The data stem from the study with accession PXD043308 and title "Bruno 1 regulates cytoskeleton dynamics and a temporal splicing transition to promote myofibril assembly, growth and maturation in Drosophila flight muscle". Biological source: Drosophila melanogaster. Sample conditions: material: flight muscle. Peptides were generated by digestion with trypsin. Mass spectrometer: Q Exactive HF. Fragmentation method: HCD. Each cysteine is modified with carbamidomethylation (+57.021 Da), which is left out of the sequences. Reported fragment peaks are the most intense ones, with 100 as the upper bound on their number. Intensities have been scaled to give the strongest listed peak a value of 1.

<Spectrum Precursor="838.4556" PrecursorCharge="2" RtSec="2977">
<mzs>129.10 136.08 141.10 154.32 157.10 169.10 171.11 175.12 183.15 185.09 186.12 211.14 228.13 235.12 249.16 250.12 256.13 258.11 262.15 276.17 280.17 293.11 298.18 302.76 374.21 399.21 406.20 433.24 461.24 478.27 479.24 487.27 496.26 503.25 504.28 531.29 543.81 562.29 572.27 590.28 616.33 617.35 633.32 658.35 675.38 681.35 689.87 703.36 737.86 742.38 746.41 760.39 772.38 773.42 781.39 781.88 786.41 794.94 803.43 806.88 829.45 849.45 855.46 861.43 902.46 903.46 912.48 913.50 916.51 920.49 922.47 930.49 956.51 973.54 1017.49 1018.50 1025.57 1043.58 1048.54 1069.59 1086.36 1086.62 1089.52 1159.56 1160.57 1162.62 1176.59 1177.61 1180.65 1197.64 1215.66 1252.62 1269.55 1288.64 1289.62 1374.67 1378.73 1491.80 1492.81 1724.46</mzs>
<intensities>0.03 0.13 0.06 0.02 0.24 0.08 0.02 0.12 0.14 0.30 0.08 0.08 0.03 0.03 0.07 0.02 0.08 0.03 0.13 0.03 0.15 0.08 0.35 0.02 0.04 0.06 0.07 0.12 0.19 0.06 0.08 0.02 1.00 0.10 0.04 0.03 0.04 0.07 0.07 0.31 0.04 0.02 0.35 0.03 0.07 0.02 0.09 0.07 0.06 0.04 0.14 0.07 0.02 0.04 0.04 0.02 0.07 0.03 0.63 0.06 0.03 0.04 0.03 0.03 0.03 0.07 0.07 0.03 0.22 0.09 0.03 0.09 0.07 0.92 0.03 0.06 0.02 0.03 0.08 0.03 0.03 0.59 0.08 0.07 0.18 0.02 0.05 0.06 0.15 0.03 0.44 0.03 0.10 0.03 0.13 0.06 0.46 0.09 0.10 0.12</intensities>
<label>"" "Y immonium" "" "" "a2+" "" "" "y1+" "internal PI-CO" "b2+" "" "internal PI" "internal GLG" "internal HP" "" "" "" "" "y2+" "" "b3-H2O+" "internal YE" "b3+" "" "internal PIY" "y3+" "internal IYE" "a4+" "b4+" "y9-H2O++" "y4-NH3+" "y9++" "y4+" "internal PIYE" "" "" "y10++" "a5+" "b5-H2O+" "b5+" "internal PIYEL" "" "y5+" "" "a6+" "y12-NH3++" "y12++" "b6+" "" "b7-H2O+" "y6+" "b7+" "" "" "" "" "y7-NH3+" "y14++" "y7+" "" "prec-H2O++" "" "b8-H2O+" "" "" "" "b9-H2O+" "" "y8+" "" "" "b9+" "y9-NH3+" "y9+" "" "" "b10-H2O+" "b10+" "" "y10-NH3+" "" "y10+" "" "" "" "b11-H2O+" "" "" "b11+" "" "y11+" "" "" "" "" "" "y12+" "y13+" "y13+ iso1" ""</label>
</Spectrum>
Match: SPIYELGLGLHPHSR [0.90]
Mods: none | Chemical formula: C76H118N22O21 | Theoretical neutral mass: 1674.8842 Da | Mass error: +7.4 ppm | Share of listed intensity explained: 79% | Backbone bonds with an ion: 14 of 14 | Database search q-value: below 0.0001 | Protein: Heat shock protein 26 (Hsp26, P02517) | Position in protein: 18-32 | Taxon: Drosophila melanogaster | Precursor neutral mass: 1674.897 Da | Stretches of unproven order: none
Probable second peptide in the scan: LGEAQQQATMIVETR [z=2] - b2+ 171.11, y2+ 276.17, y4+ 504.28, y7+ 849.45, y8+ 920.49, y9+ 1048.54